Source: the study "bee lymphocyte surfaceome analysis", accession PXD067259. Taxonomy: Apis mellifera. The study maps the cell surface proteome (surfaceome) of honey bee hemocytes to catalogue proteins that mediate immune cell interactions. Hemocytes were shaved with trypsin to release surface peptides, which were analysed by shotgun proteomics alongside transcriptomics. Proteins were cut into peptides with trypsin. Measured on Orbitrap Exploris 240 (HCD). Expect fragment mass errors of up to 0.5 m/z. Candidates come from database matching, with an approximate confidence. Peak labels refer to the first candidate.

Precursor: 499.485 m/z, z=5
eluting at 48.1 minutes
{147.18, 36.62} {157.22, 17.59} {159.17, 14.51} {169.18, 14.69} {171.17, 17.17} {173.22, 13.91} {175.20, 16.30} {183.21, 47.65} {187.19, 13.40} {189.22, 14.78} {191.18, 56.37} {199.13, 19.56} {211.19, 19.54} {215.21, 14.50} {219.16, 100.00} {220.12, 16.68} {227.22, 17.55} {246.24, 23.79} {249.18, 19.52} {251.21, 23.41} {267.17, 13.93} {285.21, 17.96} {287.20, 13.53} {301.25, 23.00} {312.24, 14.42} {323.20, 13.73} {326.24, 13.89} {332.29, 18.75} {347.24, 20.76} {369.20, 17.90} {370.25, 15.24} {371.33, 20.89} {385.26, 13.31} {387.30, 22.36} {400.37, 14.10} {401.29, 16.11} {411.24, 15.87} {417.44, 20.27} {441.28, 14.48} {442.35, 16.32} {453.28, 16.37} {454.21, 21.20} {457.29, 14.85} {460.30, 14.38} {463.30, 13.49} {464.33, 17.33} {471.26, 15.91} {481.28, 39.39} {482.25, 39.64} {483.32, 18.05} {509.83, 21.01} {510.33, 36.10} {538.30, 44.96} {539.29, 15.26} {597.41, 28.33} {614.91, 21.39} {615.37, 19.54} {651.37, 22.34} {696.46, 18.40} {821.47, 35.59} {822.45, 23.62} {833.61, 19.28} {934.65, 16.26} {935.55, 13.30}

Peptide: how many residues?
Its length is 23 residues.

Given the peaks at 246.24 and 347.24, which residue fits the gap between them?
Here the gap is 101.00, a match for threonine (T) with its residue mass of 101.05.

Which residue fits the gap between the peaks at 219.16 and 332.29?
A residue mass of 113.08, that of leucine or isoleucine (L/I), matches the observed gap of 113.13.

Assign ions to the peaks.
147.18 y1 +K; 246.24 y2 +V; 347.24 y3 +T; 460.30 y4 +L; 597.41 y5 +H; 696.46 y6 +V; 833.61 y7 +H; 417.44 y7^2; 481.28 y8^2 +Q; 509.83 y9^2 +G; 614.91 y11^2 +PI; 219.16 b2 +FA; 332.29 b3 +L; 411.24 b4-H2O; 191.18 a2; 401.29 a4

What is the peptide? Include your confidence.
FALPTSDHILGLPIGQHVHLTVK [firm]

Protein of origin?
NADH-cytochrome b5 reductase (413189, A0A7M7R6H5), residues 74 to 96.

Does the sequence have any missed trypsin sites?
None present.

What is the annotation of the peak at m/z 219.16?
The m/z 219.16 peak is b2, meaning the first 2 residues (FA), charge 1+.

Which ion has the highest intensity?
m/z 219.16 = b2; the first 2 residues (FA), charge 1+.